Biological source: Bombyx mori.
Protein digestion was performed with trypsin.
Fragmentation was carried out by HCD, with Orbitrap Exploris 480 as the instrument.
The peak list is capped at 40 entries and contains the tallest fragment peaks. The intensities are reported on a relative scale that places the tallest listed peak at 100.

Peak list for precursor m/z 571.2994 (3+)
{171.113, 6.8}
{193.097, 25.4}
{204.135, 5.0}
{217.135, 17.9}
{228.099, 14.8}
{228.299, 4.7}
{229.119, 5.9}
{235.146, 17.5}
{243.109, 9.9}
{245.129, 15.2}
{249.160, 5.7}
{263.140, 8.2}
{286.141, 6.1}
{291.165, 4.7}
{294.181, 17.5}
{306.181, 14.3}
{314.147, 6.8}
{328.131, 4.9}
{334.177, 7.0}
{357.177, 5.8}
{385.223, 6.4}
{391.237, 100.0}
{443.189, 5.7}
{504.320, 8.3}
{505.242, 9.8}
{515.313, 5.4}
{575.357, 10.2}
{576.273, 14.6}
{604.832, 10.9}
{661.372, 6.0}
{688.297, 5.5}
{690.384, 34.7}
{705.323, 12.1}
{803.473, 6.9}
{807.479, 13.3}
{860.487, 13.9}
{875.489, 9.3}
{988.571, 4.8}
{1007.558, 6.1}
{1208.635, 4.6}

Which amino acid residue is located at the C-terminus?
Lysine (K)

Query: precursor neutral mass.
Evaluating 3 × (m/z − 1.00728) gives 1710.876 Da.

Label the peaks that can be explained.
171.11  GL internal
229.12  LD internal
235.15  a2+
243.11  QN internal
245.13  b2-H2O+
263.14  b2+
286.14  GLD internal
294.18  y2+
314.15  QNA internal
357.18  GLDA internal
391.24  y3+
443.19  QNAE internal
504.32  y4+
505.24  b4+
575.36  y5+
688.30  b6-NH3+
690.38  y6+
705.32  b6+
803.47  y7+
860.49  y8+
1007.56  y9+

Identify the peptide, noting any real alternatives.
YVQNAEFGLDAIPFK
Confidence in the match: good, 90%

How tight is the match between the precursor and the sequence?
theoretical_mz=571.2945; error=+8.5 ppm.